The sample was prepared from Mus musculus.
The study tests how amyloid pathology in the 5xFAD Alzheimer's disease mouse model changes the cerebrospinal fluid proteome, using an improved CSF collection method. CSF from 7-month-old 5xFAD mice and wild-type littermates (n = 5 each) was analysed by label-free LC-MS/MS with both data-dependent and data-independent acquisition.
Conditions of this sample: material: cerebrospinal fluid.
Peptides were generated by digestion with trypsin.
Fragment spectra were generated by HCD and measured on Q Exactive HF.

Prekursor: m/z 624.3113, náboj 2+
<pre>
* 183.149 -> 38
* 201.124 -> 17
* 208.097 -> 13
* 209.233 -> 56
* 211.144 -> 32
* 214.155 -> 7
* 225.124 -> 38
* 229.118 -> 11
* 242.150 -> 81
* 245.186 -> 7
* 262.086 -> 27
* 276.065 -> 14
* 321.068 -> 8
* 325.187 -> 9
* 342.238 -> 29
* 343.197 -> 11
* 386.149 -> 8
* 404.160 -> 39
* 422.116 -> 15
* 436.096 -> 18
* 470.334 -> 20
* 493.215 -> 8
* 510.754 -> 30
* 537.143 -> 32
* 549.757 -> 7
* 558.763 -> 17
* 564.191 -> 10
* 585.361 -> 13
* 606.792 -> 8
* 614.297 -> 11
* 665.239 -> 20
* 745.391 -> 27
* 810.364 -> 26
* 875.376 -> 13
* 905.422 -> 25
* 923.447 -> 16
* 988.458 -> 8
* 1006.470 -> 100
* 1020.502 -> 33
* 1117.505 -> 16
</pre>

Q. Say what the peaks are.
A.
y2	245.186
y3	342.238
y4	470.334
y5	585.361
y6	745.391
y7	905.422
y8	1006.470
b2	242.150
b3	343.197
b9++	558.763
y8-H2O	988.458
y9-NH3	1117.505
b2-NH3	225.124
b3-H2O	325.187
b8-H2O++	493.215
b9-H2O++	549.757
a2	214.155
int. PL-CO	183.149
int. PL	211.144
int. TC(cam)	262.086
int. C(cam)D	276.065
int. C(cam)C(cam)	321.068
int. C(cam)DK	404.160
int. TC(cam)C(cam)	422.116
int. C(cam)C(cam)D	436.096
int. TC(cam)C(cam)D	537.143
int. C(cam)C(cam)DK	564.191

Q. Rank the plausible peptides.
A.
1) LQTC(cam)C(cam)DKPLL [near certain, 99%]

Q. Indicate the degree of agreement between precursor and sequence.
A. The calculated m/z equals 624.3098; accordingly, the error equals +2.5 ppm.

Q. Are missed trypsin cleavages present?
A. Zero.

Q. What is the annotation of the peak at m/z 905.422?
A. The peak at m/z 905.422 comes from y7, that is, the last 7 residues (CCDKPLL), charge 1+.